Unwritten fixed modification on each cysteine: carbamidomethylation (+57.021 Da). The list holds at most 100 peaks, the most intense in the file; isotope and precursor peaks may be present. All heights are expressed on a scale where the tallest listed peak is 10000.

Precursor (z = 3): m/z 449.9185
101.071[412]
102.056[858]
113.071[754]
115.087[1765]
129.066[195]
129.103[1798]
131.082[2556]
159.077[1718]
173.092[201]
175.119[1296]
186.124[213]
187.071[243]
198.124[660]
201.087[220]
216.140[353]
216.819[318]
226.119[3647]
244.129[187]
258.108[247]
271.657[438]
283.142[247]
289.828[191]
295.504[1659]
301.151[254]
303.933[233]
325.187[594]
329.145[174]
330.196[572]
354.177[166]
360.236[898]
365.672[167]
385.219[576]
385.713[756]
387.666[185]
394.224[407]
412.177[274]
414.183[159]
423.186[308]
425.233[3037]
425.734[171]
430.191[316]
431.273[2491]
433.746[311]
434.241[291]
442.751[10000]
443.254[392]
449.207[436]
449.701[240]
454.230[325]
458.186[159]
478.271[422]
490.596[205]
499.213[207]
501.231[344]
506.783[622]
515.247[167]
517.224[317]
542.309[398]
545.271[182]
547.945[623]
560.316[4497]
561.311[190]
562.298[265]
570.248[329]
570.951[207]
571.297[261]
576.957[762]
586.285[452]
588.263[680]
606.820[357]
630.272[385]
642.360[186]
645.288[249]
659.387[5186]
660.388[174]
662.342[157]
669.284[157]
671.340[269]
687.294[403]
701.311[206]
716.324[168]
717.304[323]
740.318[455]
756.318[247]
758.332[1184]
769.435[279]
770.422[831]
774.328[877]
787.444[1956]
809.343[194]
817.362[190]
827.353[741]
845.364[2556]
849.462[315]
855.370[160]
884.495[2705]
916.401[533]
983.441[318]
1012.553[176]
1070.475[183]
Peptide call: IKQFAAQEEKR - tentative
Precursor neutral mass: 1346.734 Da
Ions assigned:
| m/z | ion |
|---|---|
| 175.119 | y(1)+ |
| 659.387 | b(6)+ |
| 330.196 | b(6)++ |
| 787.444 | b(7)+ |
| 394.224 | b(7)++ |
| 671.340 | y(5)-H2O+ |
| 545.271 | y(9)-NH3++ |
| 642.360 | b(6)-NH3+ |
| 769.435 | b(7)-H2O+ |
| 770.422 | b(7)-NH3+ |
| 385.219 | b(7)-H2O++ |
| 385.713 | b(7)-NH3++ |
| 101.071 | Imm-Q |
| 102.056 | Imm-E |
| 660.388 | b(6)+ isotope |

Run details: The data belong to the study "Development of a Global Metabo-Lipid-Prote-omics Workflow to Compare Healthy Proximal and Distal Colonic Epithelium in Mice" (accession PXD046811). Source organism: Mus musculus. Experimental condition: genotype: wild type; health: healthy. The digestion used trypsin. The measurements used Q Exactive HF-X as the mass spectrometer and HCD for fragmentation.